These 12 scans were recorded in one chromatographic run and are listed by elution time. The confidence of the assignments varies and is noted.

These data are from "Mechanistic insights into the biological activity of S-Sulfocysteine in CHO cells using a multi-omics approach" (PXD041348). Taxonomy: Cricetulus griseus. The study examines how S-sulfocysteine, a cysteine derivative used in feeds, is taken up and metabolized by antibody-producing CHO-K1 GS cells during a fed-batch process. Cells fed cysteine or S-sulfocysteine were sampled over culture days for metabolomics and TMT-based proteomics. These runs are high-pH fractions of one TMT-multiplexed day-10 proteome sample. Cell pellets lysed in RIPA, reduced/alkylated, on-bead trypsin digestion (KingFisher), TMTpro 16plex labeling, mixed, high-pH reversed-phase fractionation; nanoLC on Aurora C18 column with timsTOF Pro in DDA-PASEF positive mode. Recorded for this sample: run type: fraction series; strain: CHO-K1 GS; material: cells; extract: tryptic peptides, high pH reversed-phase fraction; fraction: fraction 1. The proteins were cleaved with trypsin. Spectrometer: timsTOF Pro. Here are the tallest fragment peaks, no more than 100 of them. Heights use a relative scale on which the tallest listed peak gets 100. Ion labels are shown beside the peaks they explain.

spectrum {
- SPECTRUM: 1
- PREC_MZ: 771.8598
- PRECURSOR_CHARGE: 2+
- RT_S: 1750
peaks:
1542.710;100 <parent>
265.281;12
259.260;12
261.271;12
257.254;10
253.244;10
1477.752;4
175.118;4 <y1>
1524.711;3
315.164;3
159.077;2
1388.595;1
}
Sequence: (tmtpro)-GGASSSGEGMQDR (confidence 60%)
Precursor neutral mass: 1541.705 Da

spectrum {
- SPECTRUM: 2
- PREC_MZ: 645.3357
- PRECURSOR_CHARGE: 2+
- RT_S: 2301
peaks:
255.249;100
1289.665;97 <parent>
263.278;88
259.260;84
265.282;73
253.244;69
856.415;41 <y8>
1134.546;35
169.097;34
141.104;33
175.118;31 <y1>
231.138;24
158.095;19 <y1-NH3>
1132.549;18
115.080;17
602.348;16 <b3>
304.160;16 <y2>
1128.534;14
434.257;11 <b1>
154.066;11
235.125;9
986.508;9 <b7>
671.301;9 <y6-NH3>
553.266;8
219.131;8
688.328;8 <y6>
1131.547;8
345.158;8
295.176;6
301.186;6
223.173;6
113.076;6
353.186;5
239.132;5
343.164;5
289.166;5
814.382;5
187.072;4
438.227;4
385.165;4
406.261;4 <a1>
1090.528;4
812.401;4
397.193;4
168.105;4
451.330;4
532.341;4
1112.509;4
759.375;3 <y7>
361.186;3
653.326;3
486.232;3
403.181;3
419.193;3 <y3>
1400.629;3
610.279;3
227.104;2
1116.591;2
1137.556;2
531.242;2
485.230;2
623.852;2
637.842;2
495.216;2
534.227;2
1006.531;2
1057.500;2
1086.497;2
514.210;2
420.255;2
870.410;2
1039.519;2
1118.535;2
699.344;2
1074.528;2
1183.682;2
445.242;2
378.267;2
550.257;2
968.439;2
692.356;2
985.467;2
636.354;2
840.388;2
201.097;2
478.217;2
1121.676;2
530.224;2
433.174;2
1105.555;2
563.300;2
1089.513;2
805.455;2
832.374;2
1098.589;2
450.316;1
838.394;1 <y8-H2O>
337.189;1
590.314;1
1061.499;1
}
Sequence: (tmtpro)-EPAPATDER (confidence 99%)
Calculated mass: 1288.6584 Da
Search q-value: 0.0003
Precursor neutral mass: 1288.657 Da
Stretches of unproven order: P4-T6

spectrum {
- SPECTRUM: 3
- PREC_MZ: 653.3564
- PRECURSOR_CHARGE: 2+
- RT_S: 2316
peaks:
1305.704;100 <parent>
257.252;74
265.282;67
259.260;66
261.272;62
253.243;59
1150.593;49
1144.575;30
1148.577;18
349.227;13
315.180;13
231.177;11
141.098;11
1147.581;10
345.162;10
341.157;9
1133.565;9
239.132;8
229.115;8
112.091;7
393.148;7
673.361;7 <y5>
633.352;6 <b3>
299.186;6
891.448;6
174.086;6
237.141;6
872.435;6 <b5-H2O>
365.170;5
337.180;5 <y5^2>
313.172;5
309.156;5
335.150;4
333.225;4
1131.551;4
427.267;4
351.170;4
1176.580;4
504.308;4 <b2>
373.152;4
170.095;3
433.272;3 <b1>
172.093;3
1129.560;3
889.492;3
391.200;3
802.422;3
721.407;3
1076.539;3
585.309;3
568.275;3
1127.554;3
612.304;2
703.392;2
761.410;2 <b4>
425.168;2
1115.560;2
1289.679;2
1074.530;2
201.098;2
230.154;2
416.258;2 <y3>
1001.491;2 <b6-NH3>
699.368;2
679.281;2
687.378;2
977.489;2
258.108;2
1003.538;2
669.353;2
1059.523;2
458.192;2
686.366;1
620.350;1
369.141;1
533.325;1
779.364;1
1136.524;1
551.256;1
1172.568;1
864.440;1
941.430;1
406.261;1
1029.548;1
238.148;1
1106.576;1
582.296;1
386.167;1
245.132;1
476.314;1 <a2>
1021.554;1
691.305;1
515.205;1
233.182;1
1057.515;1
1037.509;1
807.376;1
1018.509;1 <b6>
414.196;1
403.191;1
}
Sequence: (tmtpro)-QAEQEQLR (confidence 90%)
Calculated mass: 1304.7009 Da
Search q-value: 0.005
Precursor neutral mass: 1304.698 Da
Stretches of unproven order: L7-R8
Another precursor seems to contribute: (tmtpro)-EVSTPANQR, 2+, precursor 653.36. Ions: b2 533.33, y5 585.31, b4 721.41, b6 889.49, b7 1003.54

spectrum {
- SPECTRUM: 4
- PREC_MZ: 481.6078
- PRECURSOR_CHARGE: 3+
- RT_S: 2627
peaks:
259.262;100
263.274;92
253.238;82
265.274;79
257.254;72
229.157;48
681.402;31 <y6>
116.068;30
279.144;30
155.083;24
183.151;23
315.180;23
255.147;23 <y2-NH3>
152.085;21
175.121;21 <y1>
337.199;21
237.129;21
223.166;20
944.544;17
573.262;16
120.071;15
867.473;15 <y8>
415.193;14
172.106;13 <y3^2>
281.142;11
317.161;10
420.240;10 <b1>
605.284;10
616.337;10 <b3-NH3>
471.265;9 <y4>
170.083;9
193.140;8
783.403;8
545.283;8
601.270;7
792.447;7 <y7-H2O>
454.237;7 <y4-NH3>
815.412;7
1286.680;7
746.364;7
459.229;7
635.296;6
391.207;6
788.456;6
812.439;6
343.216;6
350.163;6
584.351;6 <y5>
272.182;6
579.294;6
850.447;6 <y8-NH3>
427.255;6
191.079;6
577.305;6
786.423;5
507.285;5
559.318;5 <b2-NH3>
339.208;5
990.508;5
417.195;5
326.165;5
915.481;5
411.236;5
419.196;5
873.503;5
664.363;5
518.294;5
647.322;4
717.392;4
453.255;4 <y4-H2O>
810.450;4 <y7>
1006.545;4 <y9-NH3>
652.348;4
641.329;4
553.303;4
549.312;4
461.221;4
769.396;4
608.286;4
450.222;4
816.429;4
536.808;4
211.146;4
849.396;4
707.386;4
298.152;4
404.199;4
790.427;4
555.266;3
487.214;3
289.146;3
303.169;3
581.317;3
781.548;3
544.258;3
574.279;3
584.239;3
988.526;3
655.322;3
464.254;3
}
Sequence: (tmtpro)-DRGEPLQAPR (confidence 90%)
Calculated mass: 1441.7962 Da
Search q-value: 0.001
Precursor neutral mass: 1441.802 Da
Stretches of unproven order: A8-P9

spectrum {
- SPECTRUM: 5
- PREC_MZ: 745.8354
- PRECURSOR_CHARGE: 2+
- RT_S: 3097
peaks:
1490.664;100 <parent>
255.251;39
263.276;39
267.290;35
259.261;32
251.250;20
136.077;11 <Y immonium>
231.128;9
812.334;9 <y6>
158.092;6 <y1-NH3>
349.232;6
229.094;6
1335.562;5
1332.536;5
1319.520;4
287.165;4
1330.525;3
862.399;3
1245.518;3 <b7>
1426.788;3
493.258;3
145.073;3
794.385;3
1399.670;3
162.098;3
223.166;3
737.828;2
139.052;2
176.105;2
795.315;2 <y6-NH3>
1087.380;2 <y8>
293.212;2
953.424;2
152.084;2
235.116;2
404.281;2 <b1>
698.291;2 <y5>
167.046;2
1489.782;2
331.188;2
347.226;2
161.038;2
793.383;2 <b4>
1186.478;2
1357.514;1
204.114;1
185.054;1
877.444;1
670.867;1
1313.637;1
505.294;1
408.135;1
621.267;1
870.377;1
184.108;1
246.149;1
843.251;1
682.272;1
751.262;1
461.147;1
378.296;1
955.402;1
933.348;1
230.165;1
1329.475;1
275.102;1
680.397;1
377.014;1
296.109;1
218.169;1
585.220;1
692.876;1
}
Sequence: (tmtpro)-VC(cam)DNC(cam)YEAR (confidence 90%)
Calculated mass: 1489.6614 Da
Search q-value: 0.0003
Precursor neutral mass: 1489.656 Da
Stretches of unproven order: C2-D3, C5-E7, A8-R9

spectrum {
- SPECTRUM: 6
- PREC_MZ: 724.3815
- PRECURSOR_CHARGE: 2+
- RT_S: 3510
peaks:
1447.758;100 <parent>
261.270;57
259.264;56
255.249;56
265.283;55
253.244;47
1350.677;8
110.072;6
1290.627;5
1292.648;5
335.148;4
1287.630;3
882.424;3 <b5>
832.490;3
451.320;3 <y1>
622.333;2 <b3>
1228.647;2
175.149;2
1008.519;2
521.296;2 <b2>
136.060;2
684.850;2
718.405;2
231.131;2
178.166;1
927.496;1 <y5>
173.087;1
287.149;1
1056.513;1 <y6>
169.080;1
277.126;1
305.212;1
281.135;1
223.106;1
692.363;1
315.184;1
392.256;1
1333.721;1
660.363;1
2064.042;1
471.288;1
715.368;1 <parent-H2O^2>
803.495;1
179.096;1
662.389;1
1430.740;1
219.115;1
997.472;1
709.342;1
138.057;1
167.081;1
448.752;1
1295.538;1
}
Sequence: (tmtpro)-SETMEDK(tmtpro) (confidence 90%)
Calculated mass: 1446.7521 Da
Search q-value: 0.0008
Precursor neutral mass: 1446.748 Da
Stretches of unproven order: M4-E5

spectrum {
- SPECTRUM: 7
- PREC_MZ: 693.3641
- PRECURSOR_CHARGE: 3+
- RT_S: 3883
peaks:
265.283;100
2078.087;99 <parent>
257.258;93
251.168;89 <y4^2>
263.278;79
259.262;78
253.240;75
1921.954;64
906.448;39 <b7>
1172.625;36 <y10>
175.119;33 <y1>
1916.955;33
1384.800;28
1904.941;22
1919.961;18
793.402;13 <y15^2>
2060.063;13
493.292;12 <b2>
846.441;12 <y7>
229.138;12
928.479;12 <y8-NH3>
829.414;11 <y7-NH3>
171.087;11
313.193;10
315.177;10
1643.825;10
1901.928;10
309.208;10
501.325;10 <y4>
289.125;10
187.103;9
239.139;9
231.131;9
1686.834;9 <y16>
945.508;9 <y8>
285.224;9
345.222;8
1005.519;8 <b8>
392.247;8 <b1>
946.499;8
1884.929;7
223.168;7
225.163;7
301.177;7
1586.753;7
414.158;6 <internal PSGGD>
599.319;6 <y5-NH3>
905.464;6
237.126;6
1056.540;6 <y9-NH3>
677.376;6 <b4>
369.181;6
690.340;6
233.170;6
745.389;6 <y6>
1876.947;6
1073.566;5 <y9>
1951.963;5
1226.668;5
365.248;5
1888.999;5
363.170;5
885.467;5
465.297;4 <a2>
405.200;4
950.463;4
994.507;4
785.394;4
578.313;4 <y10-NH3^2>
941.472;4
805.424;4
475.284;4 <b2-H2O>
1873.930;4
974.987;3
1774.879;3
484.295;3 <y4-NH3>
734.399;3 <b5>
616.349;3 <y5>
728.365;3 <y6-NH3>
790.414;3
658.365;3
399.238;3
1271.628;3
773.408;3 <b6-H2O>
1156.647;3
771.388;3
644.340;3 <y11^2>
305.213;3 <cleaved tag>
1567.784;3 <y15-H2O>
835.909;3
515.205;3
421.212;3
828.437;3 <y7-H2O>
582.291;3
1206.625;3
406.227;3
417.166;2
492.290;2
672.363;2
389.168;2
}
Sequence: (tmtpro)-STPSGGDVQVTEDAVRR (confidence 99%)
Calculated mass: 2077.0724 Da
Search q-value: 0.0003
Source protein: Transcription initiation factor IIF subunit alpha (Gtf2f1, A0A8C2LLC1)
Precursor neutral mass: 2077.070 Da
Stretches of unproven order: P3-S4, A14-R16

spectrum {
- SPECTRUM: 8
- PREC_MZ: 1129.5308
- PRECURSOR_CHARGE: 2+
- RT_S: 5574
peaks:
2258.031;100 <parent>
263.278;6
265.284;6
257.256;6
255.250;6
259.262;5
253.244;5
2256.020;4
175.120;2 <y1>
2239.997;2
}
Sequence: (tmtpro)-LNQVC(cam)FDDDGTSSPQDR (confidence 60%)
Precursor neutral mass: 2257.047 Da

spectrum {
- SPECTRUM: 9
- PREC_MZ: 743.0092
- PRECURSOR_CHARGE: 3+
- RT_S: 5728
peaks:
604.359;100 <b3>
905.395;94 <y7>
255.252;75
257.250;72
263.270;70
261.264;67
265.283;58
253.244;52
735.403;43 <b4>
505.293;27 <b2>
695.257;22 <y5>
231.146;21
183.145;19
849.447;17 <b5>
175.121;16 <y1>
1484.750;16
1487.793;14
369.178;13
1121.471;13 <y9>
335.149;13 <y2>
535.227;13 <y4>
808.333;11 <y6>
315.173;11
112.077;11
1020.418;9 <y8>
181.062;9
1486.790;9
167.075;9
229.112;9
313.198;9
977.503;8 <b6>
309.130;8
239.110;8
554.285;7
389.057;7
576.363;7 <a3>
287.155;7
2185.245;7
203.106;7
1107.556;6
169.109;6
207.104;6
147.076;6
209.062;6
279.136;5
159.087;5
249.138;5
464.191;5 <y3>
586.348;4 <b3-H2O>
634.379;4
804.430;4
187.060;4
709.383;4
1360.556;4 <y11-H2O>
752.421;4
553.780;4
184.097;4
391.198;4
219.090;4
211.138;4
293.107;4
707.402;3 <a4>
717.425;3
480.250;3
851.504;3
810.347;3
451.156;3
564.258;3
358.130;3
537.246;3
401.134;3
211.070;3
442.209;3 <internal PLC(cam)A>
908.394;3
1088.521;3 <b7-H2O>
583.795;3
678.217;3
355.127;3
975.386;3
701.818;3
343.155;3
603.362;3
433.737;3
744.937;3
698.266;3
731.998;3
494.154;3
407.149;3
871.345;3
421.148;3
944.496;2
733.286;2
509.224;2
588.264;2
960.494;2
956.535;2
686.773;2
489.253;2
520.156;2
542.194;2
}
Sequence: (tmtpro)-AEVMNQETDPLC(cam)AEC(cam)R (confidence 99%)
Calculated mass: 2226.0040 Da
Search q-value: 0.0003
Precursor neutral mass: 2226.006 Da
Stretches of unproven order: A1-E2

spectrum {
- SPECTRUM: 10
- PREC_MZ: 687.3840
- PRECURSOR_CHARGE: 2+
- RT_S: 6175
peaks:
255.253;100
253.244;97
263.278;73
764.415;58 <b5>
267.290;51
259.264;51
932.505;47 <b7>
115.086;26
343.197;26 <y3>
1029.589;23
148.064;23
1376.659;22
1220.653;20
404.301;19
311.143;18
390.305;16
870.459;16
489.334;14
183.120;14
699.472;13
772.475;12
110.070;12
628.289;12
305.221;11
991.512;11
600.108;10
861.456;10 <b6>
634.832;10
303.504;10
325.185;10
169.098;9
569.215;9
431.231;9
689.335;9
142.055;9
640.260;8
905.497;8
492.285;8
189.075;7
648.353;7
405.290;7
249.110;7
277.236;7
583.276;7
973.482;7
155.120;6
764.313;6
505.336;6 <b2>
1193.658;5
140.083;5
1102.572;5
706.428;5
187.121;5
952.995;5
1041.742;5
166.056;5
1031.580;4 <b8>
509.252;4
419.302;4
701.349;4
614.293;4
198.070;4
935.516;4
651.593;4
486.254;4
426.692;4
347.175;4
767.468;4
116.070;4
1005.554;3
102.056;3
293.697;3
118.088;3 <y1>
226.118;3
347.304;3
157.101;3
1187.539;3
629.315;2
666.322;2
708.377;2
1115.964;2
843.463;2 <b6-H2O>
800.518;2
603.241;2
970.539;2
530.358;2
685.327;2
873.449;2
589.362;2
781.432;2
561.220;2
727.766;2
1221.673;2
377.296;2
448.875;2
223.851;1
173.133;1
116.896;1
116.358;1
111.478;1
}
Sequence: (tmtpro)-VTSGDPAVPQV (confidence 90%)
Calculated mass: 1372.7523 Da
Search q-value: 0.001
Source protein: Proepiregulin (Ereg, G3IBU3)
Precursor neutral mass: 1372.753 Da
Stretches of unproven order: V1-T2, S3-D5, P9-Q10

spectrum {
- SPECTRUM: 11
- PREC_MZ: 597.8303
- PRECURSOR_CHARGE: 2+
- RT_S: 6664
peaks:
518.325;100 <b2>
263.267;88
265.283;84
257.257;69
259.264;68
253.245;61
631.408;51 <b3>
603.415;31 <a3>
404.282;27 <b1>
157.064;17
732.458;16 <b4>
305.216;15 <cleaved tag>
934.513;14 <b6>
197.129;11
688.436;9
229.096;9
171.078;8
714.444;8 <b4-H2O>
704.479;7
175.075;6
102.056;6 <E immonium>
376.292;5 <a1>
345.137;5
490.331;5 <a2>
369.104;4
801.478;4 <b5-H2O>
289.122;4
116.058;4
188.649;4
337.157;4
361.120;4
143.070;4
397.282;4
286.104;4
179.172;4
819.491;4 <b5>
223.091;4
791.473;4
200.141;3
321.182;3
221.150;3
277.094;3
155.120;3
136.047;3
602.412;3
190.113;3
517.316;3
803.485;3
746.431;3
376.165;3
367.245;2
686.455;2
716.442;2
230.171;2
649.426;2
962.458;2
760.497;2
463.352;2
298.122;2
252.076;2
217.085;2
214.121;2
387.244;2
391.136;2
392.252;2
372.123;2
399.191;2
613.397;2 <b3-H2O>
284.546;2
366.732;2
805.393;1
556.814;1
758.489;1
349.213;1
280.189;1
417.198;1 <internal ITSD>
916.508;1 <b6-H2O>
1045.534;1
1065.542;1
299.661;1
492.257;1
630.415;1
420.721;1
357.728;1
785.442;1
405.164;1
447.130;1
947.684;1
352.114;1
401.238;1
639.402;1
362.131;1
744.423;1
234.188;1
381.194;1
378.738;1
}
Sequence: (tmtpro)-VNITSDEL (confidence 98%)
Calculated mass: 1193.6464 Da
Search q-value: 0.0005
Precursor neutral mass: 1193.646 Da
Stretches of unproven order: E7-L8

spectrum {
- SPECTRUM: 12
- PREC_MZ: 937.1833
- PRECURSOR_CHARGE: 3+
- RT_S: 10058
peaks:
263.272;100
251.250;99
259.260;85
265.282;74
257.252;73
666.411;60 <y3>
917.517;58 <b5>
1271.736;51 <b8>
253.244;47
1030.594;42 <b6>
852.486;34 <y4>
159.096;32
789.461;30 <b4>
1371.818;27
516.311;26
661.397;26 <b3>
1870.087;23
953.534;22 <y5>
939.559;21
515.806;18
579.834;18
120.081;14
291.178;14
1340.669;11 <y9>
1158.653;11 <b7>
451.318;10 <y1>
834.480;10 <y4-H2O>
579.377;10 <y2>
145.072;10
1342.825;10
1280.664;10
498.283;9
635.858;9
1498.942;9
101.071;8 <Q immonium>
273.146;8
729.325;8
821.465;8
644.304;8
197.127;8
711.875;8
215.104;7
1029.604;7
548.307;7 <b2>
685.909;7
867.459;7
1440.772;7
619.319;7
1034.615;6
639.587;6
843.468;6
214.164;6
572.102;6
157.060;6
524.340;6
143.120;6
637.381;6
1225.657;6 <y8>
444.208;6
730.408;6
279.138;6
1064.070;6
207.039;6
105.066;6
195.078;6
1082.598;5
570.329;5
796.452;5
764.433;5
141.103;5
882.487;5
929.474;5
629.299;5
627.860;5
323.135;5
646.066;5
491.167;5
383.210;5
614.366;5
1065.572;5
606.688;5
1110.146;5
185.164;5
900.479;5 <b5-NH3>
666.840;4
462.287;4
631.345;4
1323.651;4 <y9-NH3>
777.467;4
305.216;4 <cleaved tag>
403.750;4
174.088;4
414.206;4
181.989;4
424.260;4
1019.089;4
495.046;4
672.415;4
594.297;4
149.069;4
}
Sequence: (tmtpro)-WGLQQIQLVVDGSQTWSQK(tmtpro) (confidence 99%)
Calculated mass: 2808.5420 Da
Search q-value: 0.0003
Precursor neutral mass: 2808.528 Da
Stretches of unproven order: W1-G2, G12-Q14